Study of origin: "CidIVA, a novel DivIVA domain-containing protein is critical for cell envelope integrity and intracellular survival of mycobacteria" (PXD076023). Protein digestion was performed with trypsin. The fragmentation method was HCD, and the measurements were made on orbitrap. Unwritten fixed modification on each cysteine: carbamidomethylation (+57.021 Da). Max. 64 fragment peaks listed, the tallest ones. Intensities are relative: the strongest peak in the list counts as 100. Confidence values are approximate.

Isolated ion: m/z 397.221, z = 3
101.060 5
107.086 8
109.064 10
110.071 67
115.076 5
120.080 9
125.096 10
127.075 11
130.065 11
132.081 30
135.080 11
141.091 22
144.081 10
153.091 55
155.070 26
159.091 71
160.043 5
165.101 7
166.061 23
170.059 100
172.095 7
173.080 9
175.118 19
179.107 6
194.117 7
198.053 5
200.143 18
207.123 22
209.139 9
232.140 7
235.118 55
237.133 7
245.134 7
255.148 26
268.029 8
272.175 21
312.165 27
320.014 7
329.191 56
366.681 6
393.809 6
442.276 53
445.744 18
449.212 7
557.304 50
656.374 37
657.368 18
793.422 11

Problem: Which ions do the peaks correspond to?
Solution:
110.071: immonium H
159.091: immonium W
165.101: y_3++
175.118: y_1
207.123: internal-PH-CO
209.139: internal-HV-CO
232.140: y_2
235.118: internal-PH
237.133: internal-HV
272.175: a_2
312.165: y_3-NH3
329.191: y_3
442.276: y_4
445.744: y_8++
449.212: internal-PHVD
557.304: y_5
656.374: y_6
793.422: y_7

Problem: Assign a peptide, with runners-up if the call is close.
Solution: WLPHVDIPGR (confidence 99%)

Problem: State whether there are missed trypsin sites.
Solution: It has none.